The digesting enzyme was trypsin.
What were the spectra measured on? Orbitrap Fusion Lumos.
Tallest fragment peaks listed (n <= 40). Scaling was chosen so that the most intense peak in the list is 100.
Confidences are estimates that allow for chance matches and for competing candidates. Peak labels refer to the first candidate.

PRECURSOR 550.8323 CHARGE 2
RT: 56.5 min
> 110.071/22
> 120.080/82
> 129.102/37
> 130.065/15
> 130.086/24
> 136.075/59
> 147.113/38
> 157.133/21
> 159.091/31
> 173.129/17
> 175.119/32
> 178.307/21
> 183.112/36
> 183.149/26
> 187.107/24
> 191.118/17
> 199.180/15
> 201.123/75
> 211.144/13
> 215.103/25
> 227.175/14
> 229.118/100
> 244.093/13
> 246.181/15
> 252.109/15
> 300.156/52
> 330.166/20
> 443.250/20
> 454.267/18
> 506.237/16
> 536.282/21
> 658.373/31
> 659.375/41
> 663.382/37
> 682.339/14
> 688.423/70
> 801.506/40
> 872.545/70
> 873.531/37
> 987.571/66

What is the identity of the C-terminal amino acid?
K = lysine.

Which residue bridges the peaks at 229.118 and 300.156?
Here the gap is 71.038, a match for alanine (A) with its residue mass of 71.037.

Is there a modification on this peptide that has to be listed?
Nope.

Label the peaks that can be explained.
147.113: y1 +K | 246.181: y2 +V | 688.423: y6 | 801.506: y7 +L | 872.545: y8 +A | 987.571: y9 +D | 229.118: b2 +LD | 300.156: b3 +A | 129.102: y1-H2O | 130.086: y1-NH3 | 201.123: a2 | 199.180: internal LL-CO | 227.175: internal LL | 330.166: internal LTD | 443.250: internal LTDL

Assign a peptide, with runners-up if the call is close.
LDALTDLLVK (confidence 99%)

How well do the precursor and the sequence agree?
Calculated m/z: 550.8317; error: +1.1 ppm.

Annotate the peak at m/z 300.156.
The ion b3 accounts for m/z 300.156: the first 3 residues (LDA), charge 1+.

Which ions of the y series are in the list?
y1, y2, y6, y7, y8 and y9.